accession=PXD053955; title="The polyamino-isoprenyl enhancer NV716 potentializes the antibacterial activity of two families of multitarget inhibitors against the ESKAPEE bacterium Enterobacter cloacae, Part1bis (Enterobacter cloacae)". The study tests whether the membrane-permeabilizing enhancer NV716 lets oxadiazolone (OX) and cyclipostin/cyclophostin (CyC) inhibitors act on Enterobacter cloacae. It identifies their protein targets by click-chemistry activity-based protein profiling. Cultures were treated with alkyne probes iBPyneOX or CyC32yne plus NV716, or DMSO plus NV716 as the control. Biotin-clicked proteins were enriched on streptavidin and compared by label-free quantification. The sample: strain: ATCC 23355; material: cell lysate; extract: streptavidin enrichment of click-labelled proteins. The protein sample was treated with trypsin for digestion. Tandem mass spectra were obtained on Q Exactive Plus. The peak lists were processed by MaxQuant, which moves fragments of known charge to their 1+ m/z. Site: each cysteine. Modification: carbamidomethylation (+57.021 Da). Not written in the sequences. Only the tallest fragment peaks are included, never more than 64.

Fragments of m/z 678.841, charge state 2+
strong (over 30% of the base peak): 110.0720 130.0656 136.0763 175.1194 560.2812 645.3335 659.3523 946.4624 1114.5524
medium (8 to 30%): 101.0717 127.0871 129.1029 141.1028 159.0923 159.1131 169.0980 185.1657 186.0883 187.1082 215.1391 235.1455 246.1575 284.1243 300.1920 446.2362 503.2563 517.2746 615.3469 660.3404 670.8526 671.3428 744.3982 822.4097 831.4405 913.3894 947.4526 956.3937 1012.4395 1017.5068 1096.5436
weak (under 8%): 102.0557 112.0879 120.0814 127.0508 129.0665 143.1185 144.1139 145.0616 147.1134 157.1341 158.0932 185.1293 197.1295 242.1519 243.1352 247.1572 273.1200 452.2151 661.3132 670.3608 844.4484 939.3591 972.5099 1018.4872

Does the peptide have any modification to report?
No, there is none to report.

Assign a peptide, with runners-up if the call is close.
- ELPADSVQAAEAR (confident, 99%)

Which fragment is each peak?
Q immonium 101.0717
a1 102.0557
R-NH3 immonium 112.0879
y1-NH3 158.0932
y1 175.1194
a2 215.1391
b2 243.1352
y2 246.1575
int. PAD 284.1243
y4 446.2362
y5 517.2746
y6 645.3335
y7 744.3982
b8-H2O 822.4097
y8 831.4405
y9 946.4624
y10 1017.5068
y11-H2O 1096.5436
y11 1114.5524

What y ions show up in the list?
y1, y2, y4, y5, y6, y7, y8, y9, y10 and y11.

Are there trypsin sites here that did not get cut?
Missed sites: 0.

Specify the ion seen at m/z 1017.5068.
m/z 1017.5068 is y10: the last 10 residues (ADSVQAAEAR), charge 1+.

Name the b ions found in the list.
b2.